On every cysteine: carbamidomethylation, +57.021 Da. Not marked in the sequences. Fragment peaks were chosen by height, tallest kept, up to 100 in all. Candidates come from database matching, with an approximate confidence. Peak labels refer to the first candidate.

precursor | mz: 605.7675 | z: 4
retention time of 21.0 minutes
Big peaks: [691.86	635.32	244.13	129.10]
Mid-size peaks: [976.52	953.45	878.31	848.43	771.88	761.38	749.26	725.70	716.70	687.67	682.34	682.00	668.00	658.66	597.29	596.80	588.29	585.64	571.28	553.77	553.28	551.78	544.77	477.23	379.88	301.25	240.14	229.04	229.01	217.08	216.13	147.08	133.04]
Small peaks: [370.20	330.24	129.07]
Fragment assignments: 477.23 -> y(4); 635.32 -> y(12)²⁺; 691.86 -> y(13)²⁺ +L; 771.88 -> y(14)²⁺ +C; 749.26 -> b(6); 878.31 -> b(7) +E; 129.10 -> y(1)-H2O; 244.13 -> y(2)-H2O; 240.14 -> b(2)-NH3; 133.04 -> Imm-C(cam)
Best match: KQGCDCECLGGGRISHQSQDK
Assignment confidence: very likely, 90%
Modifications: only the fixed ones; Molecular formula: C93H154N34O36S3; Calculated mass: 2419.0427 Da; Precursor mass error: -0.7 ppm; Intensity explained: 47%; Bonds covered: 5 of 20; Neutral mass: 2419.041 Da

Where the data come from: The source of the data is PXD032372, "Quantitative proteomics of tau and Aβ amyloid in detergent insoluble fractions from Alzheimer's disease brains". The sample comes from Homo sapiens. Experimental condition: material: frontal cortex; clinical group: Alzheimer's disease. Protein digestion was performed with Lys-N. Instrument = Orbitrap Eclipse; fragmentation = HCD.